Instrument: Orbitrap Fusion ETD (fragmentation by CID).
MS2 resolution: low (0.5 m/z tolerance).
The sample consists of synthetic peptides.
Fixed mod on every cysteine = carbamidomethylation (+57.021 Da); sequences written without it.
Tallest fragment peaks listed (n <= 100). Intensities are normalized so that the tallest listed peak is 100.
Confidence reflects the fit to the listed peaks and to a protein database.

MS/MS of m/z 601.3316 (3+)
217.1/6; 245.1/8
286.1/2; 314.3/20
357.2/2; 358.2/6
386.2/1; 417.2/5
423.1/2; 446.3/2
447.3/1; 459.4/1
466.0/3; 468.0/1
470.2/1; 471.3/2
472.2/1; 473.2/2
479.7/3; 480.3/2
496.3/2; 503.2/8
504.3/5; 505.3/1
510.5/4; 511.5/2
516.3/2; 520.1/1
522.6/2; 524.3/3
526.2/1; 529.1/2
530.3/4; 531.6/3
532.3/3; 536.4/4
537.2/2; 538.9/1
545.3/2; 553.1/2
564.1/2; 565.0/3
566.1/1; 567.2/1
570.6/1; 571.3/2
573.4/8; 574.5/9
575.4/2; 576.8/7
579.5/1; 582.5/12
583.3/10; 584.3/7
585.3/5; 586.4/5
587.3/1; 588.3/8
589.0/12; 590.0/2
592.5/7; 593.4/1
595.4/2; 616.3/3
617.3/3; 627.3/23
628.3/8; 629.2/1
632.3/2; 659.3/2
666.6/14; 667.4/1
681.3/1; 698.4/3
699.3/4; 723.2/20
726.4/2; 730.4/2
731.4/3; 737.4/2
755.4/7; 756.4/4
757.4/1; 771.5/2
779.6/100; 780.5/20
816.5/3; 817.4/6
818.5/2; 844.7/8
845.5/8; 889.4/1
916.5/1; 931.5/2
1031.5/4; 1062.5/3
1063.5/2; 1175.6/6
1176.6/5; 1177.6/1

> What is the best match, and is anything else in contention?
- IMILYHLYGAPIQNR, probability 99%

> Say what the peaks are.
417.2 [y(3) +QNR], 530.3 [y(4) +I], 627.3 [y(5) +P], 314.3 [y(5)^2+], 698.4 [y(6) +A], 755.4 [y(7) +G], 1031.5 [y(9) +LY], 516.3 [y(9)^2+], 666.6 [y(11)^2+ +YH], 723.2 [y(12)^2+ +L], 779.6 [y(13)^2+ +I], 245.1 [b(2) +IM], 358.2 [b(3) +I], 471.3 [b(4) +L], 524.3 [b(8)^2+], 1175.6 [b(10) +GA], 588.3 [b(10)^2+], 616.3 [b(5)-H2O], 217.1 [a(2)], 628.3 [y(5) isotope], 756.4 [y(7) isotope], 1176.6 [b(10) isotope]

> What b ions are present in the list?
b2, b3, b4, b8 and b10.

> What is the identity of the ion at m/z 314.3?
The annotation at m/z 314.3 is y(5)^2+, which stands for the last 5 residues (PIQNR), charge 2+.

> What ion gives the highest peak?
It is y(13)^2+ at m/z 779.6: the last 13 residues (ILYHLYGAPIQNR), charge 2+.